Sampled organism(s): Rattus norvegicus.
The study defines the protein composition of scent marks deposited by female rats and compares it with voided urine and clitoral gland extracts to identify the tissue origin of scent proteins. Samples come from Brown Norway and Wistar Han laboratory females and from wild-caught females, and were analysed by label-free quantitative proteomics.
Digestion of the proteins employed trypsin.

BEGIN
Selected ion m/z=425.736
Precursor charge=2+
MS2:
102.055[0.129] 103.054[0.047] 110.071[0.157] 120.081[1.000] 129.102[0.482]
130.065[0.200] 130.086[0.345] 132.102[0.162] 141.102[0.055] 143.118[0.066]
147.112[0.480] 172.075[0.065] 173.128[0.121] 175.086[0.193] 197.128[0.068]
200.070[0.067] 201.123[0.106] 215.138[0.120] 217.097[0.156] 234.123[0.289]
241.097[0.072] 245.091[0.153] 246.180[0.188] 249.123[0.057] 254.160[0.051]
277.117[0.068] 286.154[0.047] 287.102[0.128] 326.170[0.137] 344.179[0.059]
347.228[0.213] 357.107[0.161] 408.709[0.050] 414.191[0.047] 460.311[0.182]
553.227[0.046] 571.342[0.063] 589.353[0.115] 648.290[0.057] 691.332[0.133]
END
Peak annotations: 102.06 = immonium E | 120.08 = immonium F | 129.10 = y1-H2O | 130.09 = y1-NH3 | 147.11 = y1 | 173.13 = internal-TV-CO | 197.13 = internal-IT-H2O | 201.12 = internal-TV | 215.14 = internal-IT | 234.12 = a2 | 245.09 = b2-NH3 | 246.18 = y2 | 249.12 = internal-FE-CO | 277.12 = internal-FE | 326.17 = internal-EIT-H2O | 344.18 = internal-EIT | 347.23 = y3 | 460.31 = y4 | 571.34 = y5-H2O | 589.35 = y5
Match: NFEITVK, probability 99%
PTMs: none
Bonds covered: 5 of 6
Observed mass: 849.457 Da
Order not shown by the fragments: N1-F2